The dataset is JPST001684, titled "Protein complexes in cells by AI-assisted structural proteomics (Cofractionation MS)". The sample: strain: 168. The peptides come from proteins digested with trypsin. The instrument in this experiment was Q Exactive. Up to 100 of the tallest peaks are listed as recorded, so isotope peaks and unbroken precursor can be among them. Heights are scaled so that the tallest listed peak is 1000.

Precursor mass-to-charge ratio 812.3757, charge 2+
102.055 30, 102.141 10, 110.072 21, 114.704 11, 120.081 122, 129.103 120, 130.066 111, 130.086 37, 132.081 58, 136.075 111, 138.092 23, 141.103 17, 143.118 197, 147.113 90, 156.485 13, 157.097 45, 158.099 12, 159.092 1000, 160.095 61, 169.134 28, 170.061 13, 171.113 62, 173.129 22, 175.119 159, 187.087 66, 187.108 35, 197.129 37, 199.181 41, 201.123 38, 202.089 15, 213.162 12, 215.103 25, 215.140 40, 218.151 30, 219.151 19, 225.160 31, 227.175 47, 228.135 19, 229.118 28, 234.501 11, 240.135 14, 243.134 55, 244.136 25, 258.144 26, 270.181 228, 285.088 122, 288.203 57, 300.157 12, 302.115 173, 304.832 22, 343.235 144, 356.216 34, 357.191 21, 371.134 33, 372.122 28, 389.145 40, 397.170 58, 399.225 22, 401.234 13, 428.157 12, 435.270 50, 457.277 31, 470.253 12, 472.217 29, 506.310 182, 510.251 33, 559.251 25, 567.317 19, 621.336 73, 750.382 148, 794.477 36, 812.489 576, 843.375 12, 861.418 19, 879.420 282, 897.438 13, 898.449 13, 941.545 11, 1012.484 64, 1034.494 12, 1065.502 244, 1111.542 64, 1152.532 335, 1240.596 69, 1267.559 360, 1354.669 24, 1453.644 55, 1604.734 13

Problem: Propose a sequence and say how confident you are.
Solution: GLWDSWEEDAFIR 99%

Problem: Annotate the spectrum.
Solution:
175.119 → y1
288.203 → y2
435.270 → y3
506.310 → y4
621.336 → y5
750.382 → y6
879.420 → y7
1065.502 → y8
1152.532 → y9
1267.559 → y10
1453.644 → y11
171.113 → b2
357.191 → b3
472.217 → b4
559.251 → b5
861.418 → y7-H2O
143.118 → a2
302.115 → internal WD
371.134 → internal WDS-H2O
389.145 → internal WDS
102.055 → imm E
120.081 → imm F
159.092 → imm W
160.095 → imm W M+1